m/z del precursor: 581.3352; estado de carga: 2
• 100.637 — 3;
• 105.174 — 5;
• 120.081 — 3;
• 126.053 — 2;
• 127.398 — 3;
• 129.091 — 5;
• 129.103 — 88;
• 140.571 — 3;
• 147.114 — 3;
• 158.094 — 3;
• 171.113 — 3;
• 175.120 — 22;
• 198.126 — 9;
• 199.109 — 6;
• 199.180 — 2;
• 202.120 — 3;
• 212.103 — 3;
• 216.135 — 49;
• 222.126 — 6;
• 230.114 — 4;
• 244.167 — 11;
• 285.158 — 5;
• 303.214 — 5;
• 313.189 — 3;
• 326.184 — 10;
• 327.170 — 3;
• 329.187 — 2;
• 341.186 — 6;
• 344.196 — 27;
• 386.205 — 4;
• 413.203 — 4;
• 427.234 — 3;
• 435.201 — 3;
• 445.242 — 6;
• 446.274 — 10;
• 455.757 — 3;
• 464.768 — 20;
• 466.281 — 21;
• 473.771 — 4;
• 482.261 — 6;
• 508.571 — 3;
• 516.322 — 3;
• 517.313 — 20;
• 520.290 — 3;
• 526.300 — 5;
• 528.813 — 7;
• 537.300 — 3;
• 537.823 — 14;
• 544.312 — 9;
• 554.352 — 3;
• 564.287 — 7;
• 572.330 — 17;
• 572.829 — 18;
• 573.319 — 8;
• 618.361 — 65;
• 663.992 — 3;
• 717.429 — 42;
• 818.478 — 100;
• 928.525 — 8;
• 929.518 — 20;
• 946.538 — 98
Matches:
1) SKQTVTASLAR (almost certain)
Modified residues: none | Chemical formula: C48H88N16O17 | Monoisotopic mass: 1160.6513 Da | Error: +3.9 ppm | Matched intensity: 72% | Bond coverage: 8 of 10 | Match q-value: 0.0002 | Observed mass: 1160.656 Da | Order taken from the database: S8-A10
Identified fragments:
- 158.094: y1-17
- 175.120: y1
- 198.126: b2-18
- 199.109: b2-17
- 202.120: int. QT-28
- 212.103: int. QT-18
- 216.135: b2
- 230.114: int. QT
- 326.184: b3-18
- 327.170: b3-17
- 344.196: b3
- 427.234: b4-18
- 445.242: b4
- 446.274: y4
- 464.768: y9-18^2
- 473.771: y9^2
- 517.313: y5
- 526.300: b5-18
- 528.813: y10-18^2
- 537.823: y10^2
- 544.312: b5
- 572.330: parent-18^2
- 572.829: parent-17^2
- 618.361: y6
- 717.429: y7
- 818.478: y8
- 928.525: y9-18
- 929.518: y9-17
- 946.538: y9

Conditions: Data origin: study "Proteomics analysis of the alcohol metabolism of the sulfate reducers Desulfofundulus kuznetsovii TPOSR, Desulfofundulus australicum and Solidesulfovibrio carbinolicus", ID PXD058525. Recorded for this sample: material: cells; genotype: wild type; treatment: electron donor: ethanol; dose: 20 mM; medium: sulfate basal medium with cobalt and vitamin B12; time: mid-exponential phase. The protein sample was treated with trypsin for digestion. Fragment spectra were generated by HCD and measured on Orbitrap Exploris 480.